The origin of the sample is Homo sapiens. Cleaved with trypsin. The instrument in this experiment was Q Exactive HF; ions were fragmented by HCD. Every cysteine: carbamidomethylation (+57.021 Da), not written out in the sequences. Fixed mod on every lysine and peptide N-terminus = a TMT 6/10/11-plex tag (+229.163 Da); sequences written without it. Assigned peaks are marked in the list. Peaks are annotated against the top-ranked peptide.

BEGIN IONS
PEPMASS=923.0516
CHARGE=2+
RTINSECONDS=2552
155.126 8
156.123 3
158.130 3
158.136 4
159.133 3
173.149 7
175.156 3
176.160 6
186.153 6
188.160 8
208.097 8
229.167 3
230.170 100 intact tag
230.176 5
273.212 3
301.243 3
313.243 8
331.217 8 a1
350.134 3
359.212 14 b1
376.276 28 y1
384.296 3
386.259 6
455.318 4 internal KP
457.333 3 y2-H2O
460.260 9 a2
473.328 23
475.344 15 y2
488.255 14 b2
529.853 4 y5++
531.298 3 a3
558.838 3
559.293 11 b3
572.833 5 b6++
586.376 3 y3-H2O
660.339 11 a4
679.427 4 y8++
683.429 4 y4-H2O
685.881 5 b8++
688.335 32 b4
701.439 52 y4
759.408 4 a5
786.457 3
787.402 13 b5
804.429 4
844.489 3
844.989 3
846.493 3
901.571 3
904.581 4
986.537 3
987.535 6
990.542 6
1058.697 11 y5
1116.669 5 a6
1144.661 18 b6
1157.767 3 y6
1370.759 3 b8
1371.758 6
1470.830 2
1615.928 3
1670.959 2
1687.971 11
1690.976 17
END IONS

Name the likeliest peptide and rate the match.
{"EEAEVKPEVK": "very strong"}

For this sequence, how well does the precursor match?
With a calculated m/z of 923.0505, the error comes to +1.2 ppm.

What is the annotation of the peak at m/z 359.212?
The signal at m/z 359.212 corresponds to b1, namely the first residue (E), charge 1+.

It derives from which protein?
Eukaryotic translation initiation factor 3 subunit J (EIF3J, O75822), residues 61 to 70.